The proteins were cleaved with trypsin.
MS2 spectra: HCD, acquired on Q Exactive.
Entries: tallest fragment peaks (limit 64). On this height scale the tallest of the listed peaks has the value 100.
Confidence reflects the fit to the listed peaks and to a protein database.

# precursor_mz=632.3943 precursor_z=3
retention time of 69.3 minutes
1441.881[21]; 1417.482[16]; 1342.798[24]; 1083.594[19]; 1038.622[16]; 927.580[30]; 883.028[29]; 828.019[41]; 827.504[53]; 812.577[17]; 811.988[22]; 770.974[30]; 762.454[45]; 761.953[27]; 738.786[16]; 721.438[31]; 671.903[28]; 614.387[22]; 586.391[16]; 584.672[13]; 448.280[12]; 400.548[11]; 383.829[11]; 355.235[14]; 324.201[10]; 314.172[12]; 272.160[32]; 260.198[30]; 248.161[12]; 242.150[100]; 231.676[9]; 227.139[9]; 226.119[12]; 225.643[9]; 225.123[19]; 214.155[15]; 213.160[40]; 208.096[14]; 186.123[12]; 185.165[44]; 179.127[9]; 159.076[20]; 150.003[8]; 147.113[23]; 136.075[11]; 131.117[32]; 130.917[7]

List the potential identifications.
IQIVVDATKDLLLNVLK (99%)

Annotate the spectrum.
147.113 [y1] | 260.198 [y2] | 586.391 [y5] | 927.580 [y8] | 614.387 [y11++] | 1342.798 [y12] | 671.903 [y12++] | 1441.881 [y13] | 721.438 [y13++] | 770.974 [y14++] | 827.504 [y15++] | 242.150 [b2] | 355.235 [b3] | 1083.594 [b10] | 761.953 [y14-H2O++] | 762.454 [y14-NH3++] | 883.028 [y16-NH3++] | 225.123 [b2-NH3] | 214.155 [a2] | 185.165 [internal-IV-CO] | 213.160 [internal-IV] | 314.172 [internal-VVD]

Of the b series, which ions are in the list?
b2, b3 and b10.

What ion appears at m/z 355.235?
mz=355.235; ion=b3; description=the first 3 residues (IQI), charge 1+

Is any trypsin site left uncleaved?
Total missed: 1 (after K9).